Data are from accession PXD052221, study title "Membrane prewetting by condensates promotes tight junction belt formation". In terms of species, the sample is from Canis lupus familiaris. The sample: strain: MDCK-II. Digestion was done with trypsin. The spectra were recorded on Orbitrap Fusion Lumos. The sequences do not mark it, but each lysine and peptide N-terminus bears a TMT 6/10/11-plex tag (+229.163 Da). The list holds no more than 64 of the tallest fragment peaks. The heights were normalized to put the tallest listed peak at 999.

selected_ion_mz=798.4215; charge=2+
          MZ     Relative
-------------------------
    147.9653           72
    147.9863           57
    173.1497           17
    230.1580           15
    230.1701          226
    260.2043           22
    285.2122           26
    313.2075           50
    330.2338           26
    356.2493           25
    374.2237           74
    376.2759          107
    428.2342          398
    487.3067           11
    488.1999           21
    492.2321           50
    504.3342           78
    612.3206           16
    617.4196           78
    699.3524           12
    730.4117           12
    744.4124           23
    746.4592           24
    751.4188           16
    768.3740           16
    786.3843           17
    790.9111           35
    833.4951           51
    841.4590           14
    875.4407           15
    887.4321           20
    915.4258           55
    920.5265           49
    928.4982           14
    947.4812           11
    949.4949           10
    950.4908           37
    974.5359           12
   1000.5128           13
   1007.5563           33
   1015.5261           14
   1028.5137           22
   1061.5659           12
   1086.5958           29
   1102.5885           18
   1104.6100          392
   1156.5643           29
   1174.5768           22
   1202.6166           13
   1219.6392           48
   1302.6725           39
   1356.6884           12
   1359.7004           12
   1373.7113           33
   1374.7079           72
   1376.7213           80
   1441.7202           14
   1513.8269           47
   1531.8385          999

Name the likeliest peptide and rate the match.
1. M(+15.99)DPSSSELQK (prob. 99%)

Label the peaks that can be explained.
* 428.2342 = b2-CH4SO
* 1104.6100 = y8
* 230.1701 = cleaved tag
* 376.2759 = y1
* 617.4196 = y3
* 504.3342 = y2
* 915.4258 = b7-CH4SO
* 833.4951 = y5
* 492.2321 = b2
* 920.5265 = y6
* 1219.6392 = y9
* 1007.5563 = y7
* 1086.5958 = y8-H2O
* 1156.5643 = b9-CH4SO
* 746.4592 = y4
* 1028.5137 = b8-CH4SO
* 488.1999 = int PSSSE
* 786.3843 = b6-CH4SO
* 612.3206 = b4-CH4SO
* 1202.6166 = y9-NH3
* 699.3524 = b5-CH4SO
* 487.3067 = y2-NH3

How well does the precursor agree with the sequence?
The calculated m/z comes out at 798.4212, for an error of +0.4 ppm.